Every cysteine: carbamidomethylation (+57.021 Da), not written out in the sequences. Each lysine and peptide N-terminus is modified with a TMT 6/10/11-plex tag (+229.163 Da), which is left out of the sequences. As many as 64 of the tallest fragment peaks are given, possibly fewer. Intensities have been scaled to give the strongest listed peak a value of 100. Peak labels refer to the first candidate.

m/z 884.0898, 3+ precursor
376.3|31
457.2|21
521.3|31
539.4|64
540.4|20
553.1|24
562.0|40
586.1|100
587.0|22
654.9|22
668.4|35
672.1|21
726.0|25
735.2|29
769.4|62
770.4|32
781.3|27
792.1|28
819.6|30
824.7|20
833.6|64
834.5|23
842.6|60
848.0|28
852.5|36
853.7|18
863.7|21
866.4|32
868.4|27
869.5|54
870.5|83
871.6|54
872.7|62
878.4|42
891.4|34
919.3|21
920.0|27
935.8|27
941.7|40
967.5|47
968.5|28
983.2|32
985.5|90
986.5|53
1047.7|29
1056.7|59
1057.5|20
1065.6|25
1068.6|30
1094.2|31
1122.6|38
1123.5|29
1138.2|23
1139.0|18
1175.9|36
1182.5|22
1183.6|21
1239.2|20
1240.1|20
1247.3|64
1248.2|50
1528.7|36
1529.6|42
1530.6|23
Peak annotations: y1 376.3, y2 539.4, y3 668.4, y4 769.4, y5 870.5, y6 985.5, y7 1122.6, y9(2+) 654.9, y10(2+) 735.2, y11(2+) 792.1, y12(2+) 842.6, y14(2+) 935.8, y16(2+) 1065.6, y17(2+) 1094.2, y18(2+) 1175.9, b3 521.3, b5 781.3, b6 868.4, b7 967.5, b8 1068.6, b9 1182.5, b10(2+) 672.1, b12 1528.7, b13(2+) 833.6, b15(2+) 941.7, b17(2+) 1056.7, b18(2+) 1138.2, y10-H2O(2+) 726.0, b17-H2O(2+) 1047.7, y12(3+) or y7(2+) 562.0, prec-H2O(3+) 878.4, y2+i 540.4, y4+i 770.4, y5+i 871.6, y6+i 986.5, y7+i 1123.5, b9+i 1183.6, b12+i 1529.6
Likeliest peptide: AYGPYSVTNCGEHDTTEYK
Confidence: 0.99
Other possibilities: none found
PTMs: only the fixed ones
Monoisotopic mass: 2649.2423 Da
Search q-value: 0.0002
Protein match: Tyrosine-protein phosphatase non-receptor type 6 (PTPN6, P29350)
Organism: Homo sapiens

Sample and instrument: The sample originates from Homo sapiens. Experimental condition: strain: OCI-AML3; material: cells. Digested with trypsin. For these spectra the fragmentation method was CID. Fragment tolerance: 0.5 m/z.